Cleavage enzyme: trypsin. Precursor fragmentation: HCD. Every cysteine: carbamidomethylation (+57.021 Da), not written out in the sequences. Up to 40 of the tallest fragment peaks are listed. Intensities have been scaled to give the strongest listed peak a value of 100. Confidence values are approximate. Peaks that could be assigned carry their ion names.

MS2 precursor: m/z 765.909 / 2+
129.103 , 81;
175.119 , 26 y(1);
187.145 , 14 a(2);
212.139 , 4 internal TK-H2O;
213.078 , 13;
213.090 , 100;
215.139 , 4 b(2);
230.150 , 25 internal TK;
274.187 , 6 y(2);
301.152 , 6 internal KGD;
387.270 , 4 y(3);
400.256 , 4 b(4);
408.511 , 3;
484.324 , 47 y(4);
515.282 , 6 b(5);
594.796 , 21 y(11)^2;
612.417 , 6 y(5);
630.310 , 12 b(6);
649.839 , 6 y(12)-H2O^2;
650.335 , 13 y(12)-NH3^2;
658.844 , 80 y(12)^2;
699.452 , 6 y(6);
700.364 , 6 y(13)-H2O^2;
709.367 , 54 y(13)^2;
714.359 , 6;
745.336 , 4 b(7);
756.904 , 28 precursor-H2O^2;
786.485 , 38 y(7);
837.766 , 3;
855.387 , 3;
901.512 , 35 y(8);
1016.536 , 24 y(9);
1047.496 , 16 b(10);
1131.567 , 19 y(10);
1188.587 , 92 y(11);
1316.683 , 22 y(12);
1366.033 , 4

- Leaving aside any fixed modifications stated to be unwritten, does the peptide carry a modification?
  No, none to report.

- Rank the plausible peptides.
  1. LTKGDDDSSKPIVR	confident

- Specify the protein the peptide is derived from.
  GPALPP motifs-containing protein 1 (GPALPP1, Q8IXQ4, Homo sapiens), residues 175 to 188.

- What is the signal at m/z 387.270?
  m/z 387.270 = y(3); the last 3 residues (IVR), charge 1+.

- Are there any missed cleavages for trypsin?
  1 in total, after K3.